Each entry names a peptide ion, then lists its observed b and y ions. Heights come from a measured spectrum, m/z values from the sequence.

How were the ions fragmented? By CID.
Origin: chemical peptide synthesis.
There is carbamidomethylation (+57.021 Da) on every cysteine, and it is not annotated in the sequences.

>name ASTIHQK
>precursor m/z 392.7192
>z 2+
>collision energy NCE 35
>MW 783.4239
147.113 (0.11) [y1],
159.076 (0.18) [b2],
255.637 (0.01) [b5++],
260.124 (0.08) [b3],
263.161 (0.03) [y4++],
275.171 (0.39) [y2],
313.685 (1.00) [y5++],
319.666 (0.01) [b6++],
357.201 (0.95) [y6++],
373.208 (0.06) [b4],
412.230 (0.52) [y3],
510.267 (0.54) [b5],
525.314 (0.48) [y4],
626.362 (0.85) [y5],
638.326 (0.18) [b6],
713.394 (0.08) [y6]
END

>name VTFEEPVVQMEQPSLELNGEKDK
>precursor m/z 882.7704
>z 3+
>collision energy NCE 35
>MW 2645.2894
260.142 (0.01) [y4++],
348.192 (0.01) [b3],
390.235 (0.05) [y3],
402.217 (0.01) [y7++],
466.738 (0.01) [y8++],
477.234 (0.03) [b4],
519.277 (0.01) [y4],
523.280 (0.01) [y9++],
576.299 (0.01) [y5],
606.277 (0.08) [b5],
615.322 (0.03) [y11++],
679.352 (0.02) [y12++],
690.342 (0.01) [y6],
703.330 (0.01) [b6],
802.398 (0.04) [b7],
803.426 (0.03) [y7],
809.393 (0.11) [y14++],
901.467 (0.03) [b8],
922.957 (0.07) [y16++],
932.468 (0.01) [y8],
972.491 (0.03) [y17++],
1021.017 (1.00) [y18++],
1029.525 (0.02) [b9],
1045.552 (0.01) [y9],
1085.538 (0.27) [y19++],
1132.584 (0.01) [y10],
1150.060 (0.18) [y20++],
1160.566 (0.01) [b10],
1223.594 (0.33) [y21++],
1229.637 (0.03) [y11],
1250.599 (0.01) [b22++],
1274.118 (0.02) [y22++],
1289.608 (0.01) [b11],
1357.696 (0.01) [y12],
1417.667 (0.01) [b12],
1486.738 (0.01) [y13],
1514.720 (0.01) [b13],
1617.779 (0.01) [y14],
1714.836 (0.01) [b15]
END

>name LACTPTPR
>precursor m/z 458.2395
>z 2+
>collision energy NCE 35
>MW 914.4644
175.119 (0.02) [y1],
185.128 (0.14) [b2],
272.172 (0.07) [y2],
345.159 (0.28) [b3],
366.179 (1.00) [y6++],
373.219 (0.03) [y3],
401.697 (0.06) [y7++],
446.207 (0.23) [b4],
470.272 (0.67) [y4],
543.260 (0.01) [b5],
571.320 (0.43) [y5],
644.307 (0.04) [b6],
731.350 (0.51) [y6],
741.360 (0.02) [b7],
802.388 (0.05) [y7]
END

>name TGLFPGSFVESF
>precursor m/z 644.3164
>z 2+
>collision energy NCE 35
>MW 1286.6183
253.118 (0.02) [y2],
272.160 (0.30) [b3],
382.161 (0.05) [y3],
419.229 (0.58) [b4],
481.229 (0.03) [y4],
516.282 (0.05) [b5],
573.303 (0.06) [b6],
628.298 (0.68) [y5],
660.335 (0.04) [b7],
715.330 (0.03) [y6],
772.351 (0.05) [y7],
807.404 (0.07) [b8],
869.404 (1.00) [y8],
906.472 (0.14) [b9],
1016.472 (0.18) [y9],
1035.515 (0.03) [b10],
1122.547 (0.01) [b11],
1129.556 (0.01) [y10],
1186.578 (0.01) [y11]
END

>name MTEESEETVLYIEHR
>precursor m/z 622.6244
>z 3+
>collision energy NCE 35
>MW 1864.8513
175.119 (0.01) [y1],
221.114 (0.01) [y3++],
233.095 (0.30) [b2],
277.656 (0.02) [y4++],
312.178 (0.09) [y2],
359.188 (0.04) [y5++],
362.138 (0.05) [b3],
415.730 (0.09) [y6++],
441.220 (0.18) [y3],
465.264 (0.03) [y7++],
491.181 (0.10) [b4],
515.788 (0.06) [y8++],
554.305 (0.19) [y4],
578.213 (0.07) [b5],
580.309 (0.14) [y9++],
644.830 (0.23) [y10++],
688.346 (1.00) [y11++],
707.255 (0.01) [b6],
717.368 (0.39) [y5],
752.868 (0.92) [y12++],
830.452 (0.24) [y6],
836.298 (0.06) [b7],
929.520 (0.04) [y7],
937.346 (0.03) [b8],
1030.568 (0.03) [y8],
1036.414 (0.03) [b9],
1149.498 (0.03) [b10],
1159.611 (0.02) [y9],
1288.653 (0.01) [y10],
1312.561 (0.01) [b11],
1375.685 (0.01) [y11],
1504.728 (0.01) [y12],
1554.688 (0.01) [b13]
END

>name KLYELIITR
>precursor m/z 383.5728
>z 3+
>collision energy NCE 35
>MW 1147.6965
138.587 (0.01) [y2++],
175.119 (0.07) [y1],
195.129 (0.20) [y3++],
203.128 (0.01) [b3++],
242.186 (0.01) [b2],
251.671 (0.21) [y4++],
267.650 (0.01) [b4++],
276.167 (0.21) [y2],
308.213 (0.03) [y5++],
324.192 (0.10) [b5++],
380.734 (0.01) [b6++],
389.251 (1.00) [y3],
405.250 (0.01) [b3],
437.276 (0.13) [b7++],
454.266 (0.01) [y7++],
487.800 (0.03) [b8++],
502.335 (0.18) [y4],
510.808 (0.01) [y8++],
534.292 (0.16) [b4],
615.419 (0.01) [y5],
647.376 (0.93) [b5],
744.461 (0.01) [y6],
760.460 (0.16) [b6],
873.544 (0.01) [b7]
END

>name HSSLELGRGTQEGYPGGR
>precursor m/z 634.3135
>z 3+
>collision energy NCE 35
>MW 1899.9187
193.611 (0.01) [y4++],
213.111 (0.01) [b4++],
225.098 (0.11) [b2],
232.140 (0.01) [y2],
275.143 (0.01) [y5++],
289.162 (0.01) [y3],
312.130 (0.01) [b3],
334.174 (0.01) [b6++],
368.175 (0.01) [y7++],
386.215 (0.07) [y4],
425.214 (0.02) [b4],
432.204 (0.02) [y8++],
440.735 (0.01) [b8++],
469.246 (0.02) [b9++],
511.239 (0.02) [y10++],
519.770 (0.02) [b10++],
549.278 (0.03) [y5],
554.257 (0.06) [b5],
583.799 (0.03) [b11++],
589.289 (0.03) [y11++],
606.299 (0.12) [y6],
648.321 (0.04) [b12++],
667.341 (0.03) [b6],
674.342 (0.24) [y13++],
676.831 (0.02) [b13++],
724.362 (0.01) [b7],
735.342 (0.03) [y7],
738.863 (0.17) [y14++],
758.363 (0.07) [b14++],
795.405 (0.20) [y15++],
835.400 (0.01) [b16++],
838.921 (1.00) [y16++],
863.401 (0.03) [y8],
880.464 (0.01) [b8],
882.437 (0.88) [y17++],
937.485 (0.01) [b9],
964.448 (0.01) [y9],
1021.470 (0.03) [y10],
1038.533 (0.01) [b10],
1177.571 (0.01) [y11],
1234.592 (0.01) [y12],
1347.676 (0.01) [y13],
1589.803 (0.01) [y15]
END